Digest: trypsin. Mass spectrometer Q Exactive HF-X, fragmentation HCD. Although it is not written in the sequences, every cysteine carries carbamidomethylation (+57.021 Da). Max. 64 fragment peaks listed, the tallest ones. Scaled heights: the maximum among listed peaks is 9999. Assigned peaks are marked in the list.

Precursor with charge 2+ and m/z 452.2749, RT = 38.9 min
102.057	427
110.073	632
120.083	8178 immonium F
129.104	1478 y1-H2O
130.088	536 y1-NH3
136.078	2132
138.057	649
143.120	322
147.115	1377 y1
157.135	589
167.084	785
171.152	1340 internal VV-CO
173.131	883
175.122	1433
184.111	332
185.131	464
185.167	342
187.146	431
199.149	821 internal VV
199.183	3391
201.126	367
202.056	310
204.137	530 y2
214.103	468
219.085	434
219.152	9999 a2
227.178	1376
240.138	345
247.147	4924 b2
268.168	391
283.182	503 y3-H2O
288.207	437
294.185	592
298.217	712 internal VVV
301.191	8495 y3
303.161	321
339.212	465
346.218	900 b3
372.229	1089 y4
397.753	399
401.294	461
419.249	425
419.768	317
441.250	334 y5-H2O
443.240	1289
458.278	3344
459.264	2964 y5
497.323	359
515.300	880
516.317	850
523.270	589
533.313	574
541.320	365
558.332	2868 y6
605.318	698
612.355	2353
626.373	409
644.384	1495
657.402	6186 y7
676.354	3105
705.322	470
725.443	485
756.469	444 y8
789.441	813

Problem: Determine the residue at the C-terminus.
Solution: Lysine, K.

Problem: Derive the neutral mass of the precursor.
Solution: Neutral mass = 2 × (m/z − 1.00728) = 902.535 Da.

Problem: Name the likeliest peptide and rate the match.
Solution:
  FVVVSAPGK, secure, 99%

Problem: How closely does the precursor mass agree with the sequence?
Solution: The error is +14.0 ppm, given a calculated m/z of 452.2686.

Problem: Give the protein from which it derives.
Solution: Aspartokinase (RAK27_01810, A0AAW9JV98, Carnobacterium maltaromaticum), residues 32 to 40.